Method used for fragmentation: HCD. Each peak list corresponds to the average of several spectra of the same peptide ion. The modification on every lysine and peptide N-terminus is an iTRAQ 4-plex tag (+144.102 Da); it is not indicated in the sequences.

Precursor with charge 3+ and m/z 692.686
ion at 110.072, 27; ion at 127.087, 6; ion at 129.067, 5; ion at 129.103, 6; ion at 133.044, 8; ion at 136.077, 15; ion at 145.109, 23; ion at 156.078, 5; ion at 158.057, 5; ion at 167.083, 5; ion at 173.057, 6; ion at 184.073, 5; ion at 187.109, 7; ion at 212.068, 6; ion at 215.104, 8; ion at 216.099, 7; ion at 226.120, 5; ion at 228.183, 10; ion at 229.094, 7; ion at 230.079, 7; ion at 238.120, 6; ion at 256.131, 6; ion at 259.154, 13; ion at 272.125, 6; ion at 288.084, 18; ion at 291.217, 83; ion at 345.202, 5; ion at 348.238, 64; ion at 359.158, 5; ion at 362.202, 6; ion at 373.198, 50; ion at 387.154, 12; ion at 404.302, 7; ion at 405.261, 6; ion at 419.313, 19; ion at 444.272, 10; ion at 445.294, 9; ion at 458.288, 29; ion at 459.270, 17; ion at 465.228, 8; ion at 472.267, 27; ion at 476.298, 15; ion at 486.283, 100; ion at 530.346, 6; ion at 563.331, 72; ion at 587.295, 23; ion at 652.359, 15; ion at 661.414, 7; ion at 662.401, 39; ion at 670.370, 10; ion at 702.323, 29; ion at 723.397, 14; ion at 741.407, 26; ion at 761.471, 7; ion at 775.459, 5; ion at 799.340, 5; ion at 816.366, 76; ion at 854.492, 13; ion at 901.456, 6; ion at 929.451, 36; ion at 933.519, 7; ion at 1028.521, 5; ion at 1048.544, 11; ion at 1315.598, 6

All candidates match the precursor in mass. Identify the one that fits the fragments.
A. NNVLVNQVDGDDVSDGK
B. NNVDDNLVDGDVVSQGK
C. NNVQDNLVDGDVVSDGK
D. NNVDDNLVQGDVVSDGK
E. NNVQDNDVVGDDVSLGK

B = NNVDDNLVDGDVVSQGK. b and y ions matched to peaks: 5 for A, 17 for B, 5 for C, 11 for D and 5 for E.

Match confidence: 99%
Ions assigned: 291.22 is y1 +K; 348.24 is y2 +G; 476.30 is y3 +Q; 563.33 is y4 +S; 662.40 is y5 +V; 761.47 is y6 +V; 933.52 is y8 +GD; 1048.54 is y9 +D; 259.15 is b1 +N; 373.20 is b2 +N; 472.27 is b3 +V; 587.30 is b4 +D; 702.32 is b5 +D; 816.37 is b6 +N; 929.45 is b7 +L; 1028.52 is b8 +V; 1315.60 is b11 +DGD; 458.29 is y3-H2O; 459.27 is y3-NH3; 799.34 is b6-NH3; 345.20 is a2; 444.27 is a3; 901.46 is a7; 173.06 is internal DG; 187.11 is internal VS; 215.10 is internal VD; 216.10 is internal SQ; 230.08 is internal DN; 272.13 is internal VDG; 288.08 is internal DGD; 387.15 is internal VDGD; 145.11 is cleaved tag